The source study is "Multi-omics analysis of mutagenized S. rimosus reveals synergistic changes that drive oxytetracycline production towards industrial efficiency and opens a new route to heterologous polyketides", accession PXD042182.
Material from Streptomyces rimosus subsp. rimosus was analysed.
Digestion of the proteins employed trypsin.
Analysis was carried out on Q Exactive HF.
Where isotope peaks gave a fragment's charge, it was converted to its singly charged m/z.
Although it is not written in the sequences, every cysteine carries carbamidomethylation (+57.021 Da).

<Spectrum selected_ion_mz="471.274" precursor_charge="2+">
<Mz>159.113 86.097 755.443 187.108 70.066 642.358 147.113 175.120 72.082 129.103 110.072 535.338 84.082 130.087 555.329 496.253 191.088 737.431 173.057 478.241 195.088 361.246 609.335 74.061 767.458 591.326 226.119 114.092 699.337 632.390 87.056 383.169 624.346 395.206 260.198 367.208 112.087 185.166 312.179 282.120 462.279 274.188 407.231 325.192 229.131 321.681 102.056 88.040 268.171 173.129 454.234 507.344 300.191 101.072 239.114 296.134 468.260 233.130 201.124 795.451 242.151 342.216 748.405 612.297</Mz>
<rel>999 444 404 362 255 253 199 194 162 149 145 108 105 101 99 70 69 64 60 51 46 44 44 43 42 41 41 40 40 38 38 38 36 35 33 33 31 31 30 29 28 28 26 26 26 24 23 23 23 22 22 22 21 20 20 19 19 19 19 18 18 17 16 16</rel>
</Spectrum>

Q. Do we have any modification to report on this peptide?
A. None.

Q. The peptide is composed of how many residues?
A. 9 amino acid residues.

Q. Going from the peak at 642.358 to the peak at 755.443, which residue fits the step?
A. For a gap of 113.085, the match is leucine or isoleucine (L/I), with residue mass 113.084.

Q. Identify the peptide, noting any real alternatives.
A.
* SVLSGHTLK 99%

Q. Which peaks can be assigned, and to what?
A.
ion	m/z
y1	147.113
y2	260.198
y3	361.246
y5	555.329
y6	642.358
y6²⁺	321.681
y7	755.443
b2	187.108
b3	300.191
y1-H2O	129.103
y1-NH3	130.087
y6-H2O	624.346
y7-H2O	737.431
a2	159.113
int. LS-CO	173.129
int. GH	195.088
int. LS	201.124
int. HT	239.114
int. SGH	282.120
int. GHT	296.134
int. SGHT	383.169
int. LSGH	395.206
imm V	72.082
imm T	74.061
imm K-NH3	84.082
imm L/I	86.097
imm H	110.072